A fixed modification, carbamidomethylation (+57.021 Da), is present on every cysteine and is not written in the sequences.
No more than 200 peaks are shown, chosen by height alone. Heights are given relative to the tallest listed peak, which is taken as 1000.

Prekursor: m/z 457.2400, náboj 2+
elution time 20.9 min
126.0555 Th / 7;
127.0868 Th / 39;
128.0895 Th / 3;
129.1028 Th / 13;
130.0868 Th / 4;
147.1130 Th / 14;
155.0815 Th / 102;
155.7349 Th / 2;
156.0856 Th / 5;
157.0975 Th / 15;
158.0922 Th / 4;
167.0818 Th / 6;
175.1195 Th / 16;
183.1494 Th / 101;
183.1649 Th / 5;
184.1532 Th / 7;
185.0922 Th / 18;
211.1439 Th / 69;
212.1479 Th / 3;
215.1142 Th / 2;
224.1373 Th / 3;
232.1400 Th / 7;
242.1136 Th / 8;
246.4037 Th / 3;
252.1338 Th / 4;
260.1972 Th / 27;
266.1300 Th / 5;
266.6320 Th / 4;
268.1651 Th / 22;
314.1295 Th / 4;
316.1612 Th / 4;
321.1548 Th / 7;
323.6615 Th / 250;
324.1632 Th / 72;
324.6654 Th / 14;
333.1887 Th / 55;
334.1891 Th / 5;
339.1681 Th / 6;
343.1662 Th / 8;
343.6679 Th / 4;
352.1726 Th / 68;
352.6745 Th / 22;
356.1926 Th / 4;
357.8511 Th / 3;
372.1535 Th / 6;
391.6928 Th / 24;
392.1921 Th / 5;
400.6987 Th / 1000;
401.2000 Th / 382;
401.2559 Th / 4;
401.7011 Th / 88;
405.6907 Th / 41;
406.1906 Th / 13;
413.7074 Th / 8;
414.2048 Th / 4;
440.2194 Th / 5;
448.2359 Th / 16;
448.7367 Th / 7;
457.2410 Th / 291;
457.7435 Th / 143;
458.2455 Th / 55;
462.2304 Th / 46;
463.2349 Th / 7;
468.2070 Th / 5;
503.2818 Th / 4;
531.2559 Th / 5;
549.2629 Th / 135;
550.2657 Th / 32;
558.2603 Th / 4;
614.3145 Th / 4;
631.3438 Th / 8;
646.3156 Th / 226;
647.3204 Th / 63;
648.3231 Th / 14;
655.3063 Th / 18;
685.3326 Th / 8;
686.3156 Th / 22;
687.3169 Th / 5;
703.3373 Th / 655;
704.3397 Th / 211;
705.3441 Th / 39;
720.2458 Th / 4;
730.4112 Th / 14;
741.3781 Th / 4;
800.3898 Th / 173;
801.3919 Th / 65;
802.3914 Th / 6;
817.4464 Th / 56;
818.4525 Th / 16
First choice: LPGPSETGR, 0.99
Monoisotopic mass: 912.4665 Da
Matched intensity: 94%
Cleavages seen: 8 of 8
Protein: Zinc finger and BTB domain-containing protein 44 (ZBTB44, Q8NCP5)
Species: Homo sapiens
Measured neutral mass: 912.465 Da
Stretches of unproven order: none
Ions assigned: {"127.09": "int(PG-28)", "128.09": "int(PG-28) isotope", "155.08": "int(PG)", "156.09": "int(PG) isotope", "157.10": "int(PS-28)", "158.09": "y1-17", "167.08": "int(PS-18)", "175.12": "y1", "183.15": "a2", "184.15": "a2 isotope", "185.09": "int(PS)", "211.14": "b2", "212.15": "b2 isotope", "215.11": "y2-17", "232.14": "y2", "242.11": "int(GPS)", "252.13": "int(PGP)", "266.13": "y5-18^2", "268.17": "b3", "316.16": "y3-17", "323.66": "y6^2", "324.16": "y6^2 isotope", "324.67": "y6^2 2nd isotope", "333.19": "y3", "334.19": "y3 isotope", "339.17": "int(PGPS)", "343.17": "y7-18^2", "343.67": "y7-18^2 isotope", "352.17": "y7^2", "352.67": "y7^2 isotope", "391.69": "y8-18^2", "392.19": "y8-18^2 isotope", "400.70": "y8^2", "401.20": "y8^2 isotope", "401.70": "y8^2 2nd isotope", "448.24": "precursor-18^2", "448.74": "precursor-18^2 isotope", "457.24": "precursor^2", "457.74": "precursor^2 isotope", "458.25": "precursor^2 2nd isotope", "462.23": "y4", "463.23": "y4 isotope", "468.21": "int(PGPSE)", "531.26": "y5-18", "549.26": "y5", "550.27": "y5 isotope", "646.32": "y6", "647.32": "y6 isotope", "648.32": "y6 2nd isotope", "685.33": "y7-18", "686.32": "y7-17", "687.32": "y7-17 isotope", "703.34": "y7", "704.34": "y7 isotope", "705.34": "y7 2nd isotope", "800.39": "y8", "801.39": "y8 isotope", "802.39": "y8 2nd isotope"}

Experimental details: Taxonomy: Homo sapiens. Note that fragmentation was by HCD.